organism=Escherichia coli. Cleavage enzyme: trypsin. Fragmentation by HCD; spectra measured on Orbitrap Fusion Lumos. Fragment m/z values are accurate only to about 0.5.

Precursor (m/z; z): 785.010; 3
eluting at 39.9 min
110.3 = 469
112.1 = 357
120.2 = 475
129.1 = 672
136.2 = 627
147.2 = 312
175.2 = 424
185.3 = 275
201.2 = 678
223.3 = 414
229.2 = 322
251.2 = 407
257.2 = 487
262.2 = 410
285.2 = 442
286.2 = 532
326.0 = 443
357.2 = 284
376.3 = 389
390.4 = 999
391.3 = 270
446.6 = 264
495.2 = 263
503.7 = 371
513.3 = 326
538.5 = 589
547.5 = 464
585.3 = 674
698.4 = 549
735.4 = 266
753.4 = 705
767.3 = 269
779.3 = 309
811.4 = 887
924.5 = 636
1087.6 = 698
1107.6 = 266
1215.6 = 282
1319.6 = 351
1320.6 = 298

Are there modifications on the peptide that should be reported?
Yes, namely oxidation on M14 and oxidation on M18.

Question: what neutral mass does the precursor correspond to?
M = (m/z − 1.00728) × 3 = 2352.008 Da.

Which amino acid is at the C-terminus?
K (lysine).

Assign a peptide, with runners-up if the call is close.
HFIDHEINSIQNFM[+15.9949]SDDM[+15.9949]K - 99%

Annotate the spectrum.
147.2 [y1], 285.2 [b2], 513.3 [b4], 326.0 [b5++], 390.4 [b6++], 446.6 [b7++], 503.7 [b8++], 547.5 [b9++], 129.1 [y1-H2O], 495.2 [b4-H2O], 257.2 [a2 or b4++], 110.3 [H immonium], 120.2 [F immonium]

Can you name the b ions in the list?
b2, b4, b5, b6, b7, b8 and b9.

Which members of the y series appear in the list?
y1.